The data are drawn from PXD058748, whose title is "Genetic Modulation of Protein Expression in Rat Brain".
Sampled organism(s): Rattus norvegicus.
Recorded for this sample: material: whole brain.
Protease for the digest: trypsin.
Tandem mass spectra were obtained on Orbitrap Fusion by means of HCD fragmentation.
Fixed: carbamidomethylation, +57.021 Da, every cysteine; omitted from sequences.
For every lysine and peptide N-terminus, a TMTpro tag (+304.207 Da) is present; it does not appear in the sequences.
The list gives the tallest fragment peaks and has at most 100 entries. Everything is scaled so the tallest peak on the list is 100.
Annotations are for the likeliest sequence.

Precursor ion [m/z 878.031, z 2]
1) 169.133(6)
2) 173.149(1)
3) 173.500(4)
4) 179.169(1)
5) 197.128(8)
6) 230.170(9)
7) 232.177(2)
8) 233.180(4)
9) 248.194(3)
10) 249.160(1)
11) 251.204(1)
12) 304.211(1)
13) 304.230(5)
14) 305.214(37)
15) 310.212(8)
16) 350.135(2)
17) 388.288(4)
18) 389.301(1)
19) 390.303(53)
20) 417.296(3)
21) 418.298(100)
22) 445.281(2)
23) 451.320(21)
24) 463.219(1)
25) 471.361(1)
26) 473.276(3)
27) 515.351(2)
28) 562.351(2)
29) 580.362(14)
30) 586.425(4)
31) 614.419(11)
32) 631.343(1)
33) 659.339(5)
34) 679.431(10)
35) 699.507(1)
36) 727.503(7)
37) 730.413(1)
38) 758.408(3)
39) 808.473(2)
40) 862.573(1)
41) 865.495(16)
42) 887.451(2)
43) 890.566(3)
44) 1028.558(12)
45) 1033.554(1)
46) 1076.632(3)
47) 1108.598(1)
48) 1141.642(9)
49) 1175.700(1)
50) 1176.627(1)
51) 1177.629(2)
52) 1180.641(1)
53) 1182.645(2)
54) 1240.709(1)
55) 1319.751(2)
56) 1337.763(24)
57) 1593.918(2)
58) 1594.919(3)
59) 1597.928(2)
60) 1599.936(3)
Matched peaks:
ion	m/z
y1	451.320
y2	580.362
y3	679.431
y4	808.473
y5	865.495
y6	1028.558
y7	1141.642
y8	1240.709
y9	1337.763
b1	418.298
b2	515.351
b3	614.419
b4	727.503
b5	890.566
b7	1076.632
b8	1175.700
y2-H2O	562.351
y9-H2O	1319.751
a1	390.303
a3	586.425
a4	699.507
a5	862.573
internal-PV-CO	169.133
internal-PV	197.128
internal-PVL	310.212
internal-YGE	350.135
internal-LYGE	463.219
internal-PVLY	473.276
internal-PVLYGE	659.339
tag ion	305.214
Best candidate: IPVLYGEVEK
Chance of being right: 99%
Alternative assignments: nothing close
Modified residues: only the fixed ones; Formula: C70[13C]14H137N13[15N]4O22; Monoisotopic mass: 1754.0475 Da; Share of listed intensity explained: 84%; Protein: Methionine adenosyltransferase 2 subunit beta (Mat2b, Q5U2R0); Location: 182-191; Protein's organism: Rattus norvegicus